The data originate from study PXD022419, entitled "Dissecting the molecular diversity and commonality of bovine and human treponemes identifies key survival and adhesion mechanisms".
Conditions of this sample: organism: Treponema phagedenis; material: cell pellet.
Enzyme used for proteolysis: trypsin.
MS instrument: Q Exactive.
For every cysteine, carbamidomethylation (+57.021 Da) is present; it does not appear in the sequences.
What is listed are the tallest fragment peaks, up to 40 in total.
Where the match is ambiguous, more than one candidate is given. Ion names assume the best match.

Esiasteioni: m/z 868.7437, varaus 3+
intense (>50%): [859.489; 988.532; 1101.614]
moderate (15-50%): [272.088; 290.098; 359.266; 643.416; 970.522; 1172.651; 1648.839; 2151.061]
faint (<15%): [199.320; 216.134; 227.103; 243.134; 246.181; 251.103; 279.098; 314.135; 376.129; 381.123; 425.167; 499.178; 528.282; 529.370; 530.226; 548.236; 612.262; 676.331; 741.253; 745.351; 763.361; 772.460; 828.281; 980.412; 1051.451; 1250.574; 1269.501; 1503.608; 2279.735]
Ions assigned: 246.181 is y2 +VK | 359.266 is y3 +L | 529.370 is y5 +GI | 643.416 is y6 +N | 772.460 is y7 +E | 859.489 is y8 +S | 988.532 is y9 +E | 1101.614 is y10 +I | 1172.651 is y11 +A | 1648.839 is y15 | 290.098 is b3 +SSD | 741.253 is b7 | 828.281 is b8 +S | 1269.501 is b12 | 1503.608 is b14 +YA | 970.522 is y9-H2O | 1250.574 is y23-NH3^2 | 272.088 is b3-H2O | 216.134 is internal SK | 227.103 is internal PE | 243.134 is internal IE | 251.103 is internal SY | 279.098 is internal DY | 314.135 is internal PES | 376.129 is internal GCAS | 381.123 is internal YGC | 548.236 is internal PESYA
Rank 1: SSDYGCASKPESYAIESENGILVK
Probability: 0.99
Runners-up: none
Mods: only the fixed ones
Theoretical neutral mass: 2603.2061 Da
Share of listed intensity explained: 85%
Bond coverage: 14 of 23
Neutral mass: 2603.209 Da
Residues the ladder does not order: S1-D3, Y4-A7, P10-S12, G20-I21, V23-K24